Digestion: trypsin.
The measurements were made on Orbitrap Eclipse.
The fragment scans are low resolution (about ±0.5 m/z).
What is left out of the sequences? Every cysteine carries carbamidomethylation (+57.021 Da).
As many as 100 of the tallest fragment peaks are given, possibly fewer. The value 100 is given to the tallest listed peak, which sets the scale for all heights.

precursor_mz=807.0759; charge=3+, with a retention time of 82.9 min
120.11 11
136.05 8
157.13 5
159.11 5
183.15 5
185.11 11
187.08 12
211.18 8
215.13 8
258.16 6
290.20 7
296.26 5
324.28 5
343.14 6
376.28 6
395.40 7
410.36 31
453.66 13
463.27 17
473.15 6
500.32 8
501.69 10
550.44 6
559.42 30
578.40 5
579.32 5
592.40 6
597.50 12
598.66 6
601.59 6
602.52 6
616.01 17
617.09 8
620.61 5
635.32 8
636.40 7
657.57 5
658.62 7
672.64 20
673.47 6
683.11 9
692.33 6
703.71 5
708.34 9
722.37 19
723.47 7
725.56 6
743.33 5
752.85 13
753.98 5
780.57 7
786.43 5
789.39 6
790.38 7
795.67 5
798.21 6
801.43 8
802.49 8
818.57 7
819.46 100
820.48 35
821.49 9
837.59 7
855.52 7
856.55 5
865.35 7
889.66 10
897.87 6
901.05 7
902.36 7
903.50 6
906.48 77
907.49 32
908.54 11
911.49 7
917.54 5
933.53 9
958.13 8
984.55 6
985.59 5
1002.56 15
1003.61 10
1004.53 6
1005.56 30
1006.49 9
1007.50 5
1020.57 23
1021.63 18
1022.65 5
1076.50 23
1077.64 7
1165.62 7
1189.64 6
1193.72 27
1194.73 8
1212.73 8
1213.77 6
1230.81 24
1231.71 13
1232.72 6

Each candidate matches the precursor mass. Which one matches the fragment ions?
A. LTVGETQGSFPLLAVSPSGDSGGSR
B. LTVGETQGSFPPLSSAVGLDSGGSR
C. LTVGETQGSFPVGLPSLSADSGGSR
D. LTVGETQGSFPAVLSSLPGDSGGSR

Best fit: A
Counting the matched b and y ions gives 18 for A, 9 for B, 9 for C and 11 for D.

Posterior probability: 0.99
What each peak is:
376.28: y(4)
463.27: y(5)
578.40: y(6)
635.32: y(7)
722.37: y(8)
819.46: y(9)
410.36: y(9)++
906.48: y(10)
1005.56: y(11)
1076.50: y(12)
1189.64: y(13)
215.13: b(2)
500.32: b(5)
786.43: b(8)
1020.57: b(10)
559.42: b(11)++
1230.81: b(12)
616.01: b(12)++
672.64: b(13)++
708.34: b(14)++
157.13: y(1)-H2O
296.26: b(3)-H2O
855.52: b(9)-H2O
1002.56: b(10)-H2O
1212.73: b(12)-H2O
120.11: immonium F
723.47: y(8) isotope
820.48: y(9) isotope
907.49: y(10) isotope
1003.61: b(10)-H2O isotope
1006.49: y(11) isotope
1021.63: b(10) isotope
1077.64: y(12) isotope
1213.77: b(12)-H2O isotope
1231.71: b(12) isotope